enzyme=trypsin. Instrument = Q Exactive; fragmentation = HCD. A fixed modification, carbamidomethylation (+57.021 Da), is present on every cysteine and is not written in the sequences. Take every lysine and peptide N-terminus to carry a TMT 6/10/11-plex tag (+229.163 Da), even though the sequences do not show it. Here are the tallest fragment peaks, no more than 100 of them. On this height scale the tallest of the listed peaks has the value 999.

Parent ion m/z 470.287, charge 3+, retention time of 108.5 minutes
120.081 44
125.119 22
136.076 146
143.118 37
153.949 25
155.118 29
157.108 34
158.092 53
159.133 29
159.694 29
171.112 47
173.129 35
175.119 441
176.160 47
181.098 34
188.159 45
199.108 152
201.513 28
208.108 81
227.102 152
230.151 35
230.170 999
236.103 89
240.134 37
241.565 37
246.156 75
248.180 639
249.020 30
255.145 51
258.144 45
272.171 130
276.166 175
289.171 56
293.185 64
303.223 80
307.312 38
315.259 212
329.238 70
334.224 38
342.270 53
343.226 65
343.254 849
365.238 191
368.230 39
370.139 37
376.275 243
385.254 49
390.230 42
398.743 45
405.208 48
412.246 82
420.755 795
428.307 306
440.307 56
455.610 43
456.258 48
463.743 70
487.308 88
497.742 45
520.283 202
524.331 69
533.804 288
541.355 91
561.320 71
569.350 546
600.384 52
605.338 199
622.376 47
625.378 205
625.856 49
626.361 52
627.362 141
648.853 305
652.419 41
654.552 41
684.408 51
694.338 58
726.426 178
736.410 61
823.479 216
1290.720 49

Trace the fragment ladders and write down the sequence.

Neutral mass 1407.839 Da (precursor m/z 470.287, 3+).

Beginning at water plus a proton (19.018), read the y ions from the C-terminus:
y1 175.119: +156.101 = R
y2 272.171: +97.052 = P
y3 385.254: +113.083 = L/I
y4 541.355: +156.101 = R
Last y -> MH+ (whole peptide): 867.49 = an open gap

b-ion series, N-terminus onward, starting at 1.007 (a proton):
b1 343.254: +342.247 = L/I with the terminal +229.16
b2 440.307: +97.053 = P
b3 569.350: +129.043 = E

From b 569.350, y 541.355 and the neutral mass: 299.15 = a gap consistent with L/I + W

Together the steps give LPE[299.15]RLPR, with each open stretch written as its mass. L stands for leucine or isoleucine, which have the same mass.

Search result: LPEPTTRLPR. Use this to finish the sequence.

Gap 299.15 -> PTT (299.148)
The peptide's calculated mass is 1407.840 Da.

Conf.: 99%
Fragment assignments: 230.170 whole tag | 343.254 b1 | 420.755 y7 2+ | 569.350 b3 | 175.119 y1 | 533.804 y9 2+ | 823.479 y7-NH3 | 315.259 a1 | 625.378 y5-NH3 | 726.426 y6-NH3 | 199.108 int. PT | 227.102 int. PE | 272.171 y2 | 541.355 y4 | 412.246 y7-NH3 2+ | 524.331 y4-NH3 | 440.307 b2 | 158.092 y1-NH3 | 255.145 y2-NH3 | 385.254 y3 | 456.258 int. PTTR | 171.112 int. PT-CO | 368.230 y3-NH3 | 181.098 int. PT-H2O | 157.108 y1-H2O